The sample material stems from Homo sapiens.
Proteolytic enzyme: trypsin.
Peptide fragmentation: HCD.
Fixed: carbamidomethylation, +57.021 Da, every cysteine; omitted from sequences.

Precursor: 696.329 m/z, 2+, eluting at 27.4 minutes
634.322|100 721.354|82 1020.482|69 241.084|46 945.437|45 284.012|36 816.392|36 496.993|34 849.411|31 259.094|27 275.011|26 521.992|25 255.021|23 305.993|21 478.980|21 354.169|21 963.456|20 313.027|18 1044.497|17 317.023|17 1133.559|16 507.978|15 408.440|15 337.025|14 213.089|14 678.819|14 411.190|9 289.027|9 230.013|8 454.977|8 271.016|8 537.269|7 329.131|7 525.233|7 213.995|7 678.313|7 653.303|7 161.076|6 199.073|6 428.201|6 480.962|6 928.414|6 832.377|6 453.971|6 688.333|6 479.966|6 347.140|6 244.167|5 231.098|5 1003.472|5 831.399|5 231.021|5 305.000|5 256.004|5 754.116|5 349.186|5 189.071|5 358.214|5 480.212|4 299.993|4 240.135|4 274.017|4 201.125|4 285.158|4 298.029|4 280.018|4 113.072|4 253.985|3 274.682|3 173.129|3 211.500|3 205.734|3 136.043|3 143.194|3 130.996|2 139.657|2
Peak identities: 231.098 a2 | 241.084 b2-H2O | 259.094 b2 | 285.158 internal LGN | 349.186 y3 | 354.169 b3-H2O | 411.190 b4-H2O | 525.233 b5-H2O | 537.269 y5 | 634.322 y6 | 721.354 y7 | 831.399 y8-H2O | 832.377 y8-NH3 | 849.411 y8 | 945.437 y9-H2O | 963.456 y9 | 1020.482 y10 | 1133.559 y11
Best hit: (ac)-SELGNQSPSTSSR, probability 99%
Modified residues: acetylation on the N-terminus
Elemental formula: C54H90N18O25
Cleavages seen: 8 of 12
Protein's organism: Homo sapiens
Stretches of unproven order: S1-E2, S9-T10, S11-R13